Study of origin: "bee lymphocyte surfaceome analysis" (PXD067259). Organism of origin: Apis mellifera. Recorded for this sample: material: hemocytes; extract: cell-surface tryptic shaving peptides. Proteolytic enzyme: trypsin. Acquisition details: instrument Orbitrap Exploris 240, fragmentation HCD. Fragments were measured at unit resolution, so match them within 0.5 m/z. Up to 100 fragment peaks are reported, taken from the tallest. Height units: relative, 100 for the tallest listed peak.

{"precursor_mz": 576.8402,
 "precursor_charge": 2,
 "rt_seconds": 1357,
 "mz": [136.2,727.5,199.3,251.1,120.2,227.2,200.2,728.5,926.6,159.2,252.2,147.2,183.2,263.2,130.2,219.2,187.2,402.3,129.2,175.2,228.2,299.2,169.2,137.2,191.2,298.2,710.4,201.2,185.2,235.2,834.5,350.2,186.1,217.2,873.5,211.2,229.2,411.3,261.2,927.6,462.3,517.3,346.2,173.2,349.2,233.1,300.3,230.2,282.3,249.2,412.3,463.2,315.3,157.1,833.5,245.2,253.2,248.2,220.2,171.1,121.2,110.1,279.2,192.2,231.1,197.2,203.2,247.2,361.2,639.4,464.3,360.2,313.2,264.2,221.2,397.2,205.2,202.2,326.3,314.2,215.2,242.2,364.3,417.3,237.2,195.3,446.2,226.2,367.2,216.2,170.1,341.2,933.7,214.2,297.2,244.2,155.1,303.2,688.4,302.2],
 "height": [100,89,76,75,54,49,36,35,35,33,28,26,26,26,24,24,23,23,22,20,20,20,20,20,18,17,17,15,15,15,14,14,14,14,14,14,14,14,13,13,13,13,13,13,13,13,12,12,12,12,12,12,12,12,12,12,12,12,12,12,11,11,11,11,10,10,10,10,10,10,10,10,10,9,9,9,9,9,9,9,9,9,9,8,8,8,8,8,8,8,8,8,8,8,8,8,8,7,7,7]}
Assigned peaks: 157.1 y1-H2O, 175.2 y1, 199.3 a2, 227.2 b2, 298.2 b3, 303.2 y2, 402.3 y3, 517.3 y4, 710.4 y6-NH3, 727.5 y6, 728.5 y6 M+1, 833.5 b8-NH3, 926.6 y8, 927.6 y8 M+1
Peptide: LIAQPLDVQR (confidence 99%)
Modifications: none | Calculated mass: 1151.6663 Da | Precursor error: -0.4 ppm | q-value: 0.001 | Source protein: rRNA adenine N(6)-methyltransferase (725496, A0A7M7FZD9) | Taxon: Apis mellifera